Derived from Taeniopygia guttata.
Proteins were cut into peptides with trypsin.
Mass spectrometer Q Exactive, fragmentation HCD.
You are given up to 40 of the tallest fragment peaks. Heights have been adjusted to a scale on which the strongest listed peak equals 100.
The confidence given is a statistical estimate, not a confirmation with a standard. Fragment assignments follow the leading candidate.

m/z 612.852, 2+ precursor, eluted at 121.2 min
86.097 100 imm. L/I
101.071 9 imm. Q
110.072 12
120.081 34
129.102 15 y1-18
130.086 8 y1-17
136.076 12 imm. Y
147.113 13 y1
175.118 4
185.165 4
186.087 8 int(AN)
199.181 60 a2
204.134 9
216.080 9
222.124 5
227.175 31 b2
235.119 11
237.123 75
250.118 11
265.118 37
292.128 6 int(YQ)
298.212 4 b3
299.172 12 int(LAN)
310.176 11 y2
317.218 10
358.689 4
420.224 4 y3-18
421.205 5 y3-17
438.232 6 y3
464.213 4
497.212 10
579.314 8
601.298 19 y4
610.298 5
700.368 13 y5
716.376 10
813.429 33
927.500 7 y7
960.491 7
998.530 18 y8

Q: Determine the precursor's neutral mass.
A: Multiplying (m/z − 1.00728) by 2 gives a neutral mass of 1223.689 Da.

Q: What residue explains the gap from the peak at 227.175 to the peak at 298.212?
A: Peak-to-peak difference 71.037; matches alanine (A), residue mass 71.037.

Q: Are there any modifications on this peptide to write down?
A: The answer is no.

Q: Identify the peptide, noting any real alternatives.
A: {"LLANLVYQYK": "99%"}

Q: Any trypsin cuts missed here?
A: None were missed.

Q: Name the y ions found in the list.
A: y1, y2, y3, y4, y5, y7 and y8.